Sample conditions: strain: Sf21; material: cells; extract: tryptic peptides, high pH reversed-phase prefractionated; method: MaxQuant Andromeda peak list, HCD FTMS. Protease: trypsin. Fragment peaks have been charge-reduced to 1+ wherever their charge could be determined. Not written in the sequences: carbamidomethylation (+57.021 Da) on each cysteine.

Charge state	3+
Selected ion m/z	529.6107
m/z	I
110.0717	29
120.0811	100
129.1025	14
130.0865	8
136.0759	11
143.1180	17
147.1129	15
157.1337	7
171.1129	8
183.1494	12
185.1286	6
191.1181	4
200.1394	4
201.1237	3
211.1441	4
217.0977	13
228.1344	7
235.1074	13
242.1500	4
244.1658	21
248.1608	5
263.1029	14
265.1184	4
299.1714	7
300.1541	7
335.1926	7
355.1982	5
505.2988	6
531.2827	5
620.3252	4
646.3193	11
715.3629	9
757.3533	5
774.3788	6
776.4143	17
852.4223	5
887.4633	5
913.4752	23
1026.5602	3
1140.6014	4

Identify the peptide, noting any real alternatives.
FDAINLHGVDGLSTK (very high)

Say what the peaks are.
110.0717 is imm. H | 120.0811 is imm. F | 129.1025 is y1-H2O | 130.0865 is y1-NH3 | 143.1180 is int GL-CO | 147.1129 is y1 | 157.1337 is int AI-CO | 171.1129 is int GL | 185.1286 is int AI | 200.1394 is int IN-CO | 201.1237 is int LS | 228.1344 is int IN | 235.1074 is a2 | 248.1608 is y2 | 263.1029 is b2 | 299.1714 is int AIN | 300.1541 is int DAI | 335.1926 is y3 | 505.2988 is y5 | 620.3252 is y6 | 776.4143 is y8 | 913.4752 is y9 | 1026.5602 is y10 | 1140.6014 is y11

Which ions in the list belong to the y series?
y1, y2, y3, y5, y6, y8, y9, y10 and y11.